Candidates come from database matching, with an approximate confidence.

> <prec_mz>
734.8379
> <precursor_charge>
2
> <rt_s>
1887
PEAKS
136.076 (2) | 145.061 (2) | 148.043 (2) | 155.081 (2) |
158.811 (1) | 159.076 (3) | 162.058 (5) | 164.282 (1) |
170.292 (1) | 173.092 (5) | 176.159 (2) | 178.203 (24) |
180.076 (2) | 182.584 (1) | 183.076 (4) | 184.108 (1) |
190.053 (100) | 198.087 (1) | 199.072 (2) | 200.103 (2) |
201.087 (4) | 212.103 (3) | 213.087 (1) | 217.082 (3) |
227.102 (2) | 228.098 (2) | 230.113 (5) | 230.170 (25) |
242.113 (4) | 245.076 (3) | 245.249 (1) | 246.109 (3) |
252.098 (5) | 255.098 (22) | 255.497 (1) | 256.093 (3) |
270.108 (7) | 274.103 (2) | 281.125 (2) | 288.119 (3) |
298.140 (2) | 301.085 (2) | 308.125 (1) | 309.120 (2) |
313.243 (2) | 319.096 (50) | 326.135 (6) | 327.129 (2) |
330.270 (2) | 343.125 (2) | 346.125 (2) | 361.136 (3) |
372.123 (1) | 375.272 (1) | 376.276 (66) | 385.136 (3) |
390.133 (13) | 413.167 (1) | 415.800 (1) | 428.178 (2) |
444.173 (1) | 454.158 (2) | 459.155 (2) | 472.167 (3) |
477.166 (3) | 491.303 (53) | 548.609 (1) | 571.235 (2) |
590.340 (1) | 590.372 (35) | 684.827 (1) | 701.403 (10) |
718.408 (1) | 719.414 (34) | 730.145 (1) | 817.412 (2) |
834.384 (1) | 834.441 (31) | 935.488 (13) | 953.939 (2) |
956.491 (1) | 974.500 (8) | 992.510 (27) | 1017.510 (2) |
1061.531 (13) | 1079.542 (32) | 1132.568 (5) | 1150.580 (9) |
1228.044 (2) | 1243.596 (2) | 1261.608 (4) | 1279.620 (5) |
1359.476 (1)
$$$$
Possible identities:
1. [Acetyl]-M[Oxidation]EASGTDEVDK[TMT6plex] 99%
Elemental formula: C56[13C]4H98N13[15N]O26S
Theoretical neutral mass: 1467.6602 Da
Matched intensity: 85%
Measured neutral mass: 1467.661 Da
Peak labels:
145.06	internal SG
159.08	internal AS
162.06	a1
173.09	internal EA-CO
183.08	internal EA-H2O
190.05	b1
199.07	internal TD-H2O
201.09	internal EA
217.08	internal TD
228.10	internal SGT-H2O
230.17	cleaved tag
245.08	internal DE
246.11	internal SGT
255.10	b2-CH4SO
256.09	internal GTD-H2O
270.11	internal EAS-H2O
274.10	internal GTD
288.12	internal EAS
301.09	b2-H2O
319.10	b2
326.14	b3-CH4SO
346.13	internal TDE
361.14	internal SGTD
372.12	b3-H2O
376.28	y1
390.13	b3
413.17	b4-CH4SO
459.16	b4-H2O
477.17	b4
491.30	y2
571.24	b6-CH4SO
590.37	y3
701.40	y4-H2O
719.41	y4
817.41	y5-NH3
834.44	y5
935.49	y6
974.50	y7-H2O
992.51	y7
1061.53	y8-H2O
1079.54	y8
1132.57	y9-H2O
1150.58	y9
1261.61	y10-H2O
1279.62	y10

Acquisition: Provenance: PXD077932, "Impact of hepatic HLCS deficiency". Sample source (organism): Mus musculus. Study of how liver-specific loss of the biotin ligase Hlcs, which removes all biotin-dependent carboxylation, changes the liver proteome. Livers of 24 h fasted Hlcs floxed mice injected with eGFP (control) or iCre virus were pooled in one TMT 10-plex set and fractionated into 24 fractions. Sample details: run type: fraction series; material: liver; genotype: Hlcs floxed; time: 24 h fasted; tmt mix: eGFP-injected control and iCre-injected Hlcs liver knockout; fraction: 8. Proteins were cut into peptides with trypsin. The instrument was Orbitrap Fusion Lumos, and the fragmentation method was HCD.